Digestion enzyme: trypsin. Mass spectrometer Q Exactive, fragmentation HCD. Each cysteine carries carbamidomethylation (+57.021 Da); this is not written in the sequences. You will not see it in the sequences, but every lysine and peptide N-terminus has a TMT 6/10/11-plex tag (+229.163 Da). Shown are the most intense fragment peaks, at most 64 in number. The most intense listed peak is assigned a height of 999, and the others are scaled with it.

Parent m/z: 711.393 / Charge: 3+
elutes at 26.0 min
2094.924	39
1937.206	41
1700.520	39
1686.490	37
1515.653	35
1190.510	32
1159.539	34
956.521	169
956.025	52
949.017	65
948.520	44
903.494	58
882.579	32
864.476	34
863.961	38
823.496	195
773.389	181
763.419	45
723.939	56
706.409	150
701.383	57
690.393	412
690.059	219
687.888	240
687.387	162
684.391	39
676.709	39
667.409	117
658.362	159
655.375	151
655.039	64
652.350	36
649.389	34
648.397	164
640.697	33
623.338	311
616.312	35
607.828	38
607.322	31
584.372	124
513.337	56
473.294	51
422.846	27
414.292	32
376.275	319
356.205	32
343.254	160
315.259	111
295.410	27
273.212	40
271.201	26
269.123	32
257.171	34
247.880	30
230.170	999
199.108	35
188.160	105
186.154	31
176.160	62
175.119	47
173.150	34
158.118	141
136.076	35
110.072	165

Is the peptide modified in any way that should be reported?
Reportable modification: yes; oxidation on M10.

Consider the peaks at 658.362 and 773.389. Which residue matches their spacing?
Subtraction gives 115.027, which matches the residue mass of aspartate (D) (115.027).

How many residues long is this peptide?
13 amino acid residues.

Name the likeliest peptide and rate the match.
LAEDDKDGVM(ox)AHK
Estimated confidence: 0.99

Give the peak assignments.
376.275 (y1), 513.337 (y2), 257.171 (y2++), 584.372 (y3), 343.254 (b1), 414.292 (b2), 658.362 (b4), 773.389 (b5), 623.338 (b7++), 701.383 (b9++), 667.409 (y4-CH4SO), 823.496 (y6-CH4SO), 315.259 (a1), 690.059 (parent-CH4SO+++), 110.072 (immonium H), 230.170 (tag ion), 690.393 (parent-CH4SO+++ iso1)

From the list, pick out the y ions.
y1, y2 and y3.